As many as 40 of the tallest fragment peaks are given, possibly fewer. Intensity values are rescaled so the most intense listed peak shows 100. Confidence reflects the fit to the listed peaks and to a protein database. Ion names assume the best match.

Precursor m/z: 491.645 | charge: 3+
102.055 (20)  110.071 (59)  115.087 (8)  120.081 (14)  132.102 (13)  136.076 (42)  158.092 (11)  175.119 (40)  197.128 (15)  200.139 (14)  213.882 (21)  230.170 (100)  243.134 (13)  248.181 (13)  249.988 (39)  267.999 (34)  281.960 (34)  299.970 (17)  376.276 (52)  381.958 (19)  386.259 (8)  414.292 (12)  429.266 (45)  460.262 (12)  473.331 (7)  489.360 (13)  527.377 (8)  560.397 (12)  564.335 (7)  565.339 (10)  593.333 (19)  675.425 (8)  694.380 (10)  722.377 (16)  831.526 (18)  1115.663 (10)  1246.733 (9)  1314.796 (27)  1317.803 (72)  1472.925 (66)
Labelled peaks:
376.28	y1 +K(+229.16)
489.36	y2 +L
560.40	y3 +A
675.43	y4 +D
831.53	y5 +R
414.29	b2 +(+229.16)-AL
527.38	b3 +L
1472.93	precursor
230.17	whole tag
Top hit: (+229.16)-ALLDRDALK(+229.16)
Confidence: fairly confident
Mods: a TMT 6/10/11-plex tag on the N-terminus and a TMT 6/10/11-plex tag on K9
Theoretical neutral mass: 1471.9128 Da
Matched intensity: 30%
Neutral mass: 1471.913 Da

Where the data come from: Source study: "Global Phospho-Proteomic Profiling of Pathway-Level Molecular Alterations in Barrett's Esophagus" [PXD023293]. Source organism: Homo sapiens. Biopsies lysed in 8 M urea, homogenized, reduced/alkylated, trypsin digested, TMT-11plex labelled and pooled; offline reverse-phase fractionation (discovery cohort); TiO2 phosphopeptide enrichment; Easy nLC 1200 nanoflow LC on Q Exactive HF-X, HCD; MaxQuant search. Conditions of this sample: material: esophageal biopsy; multiplexed: Barrett's esophagus, paired adjacent normal and non-Barrett's control biopsies. For digestion, trypsin was used. Recorded on Q Exactive HF-X. Fragment m/z values are singly charged equivalents where a charge could be assigned, and as recorded otherwise.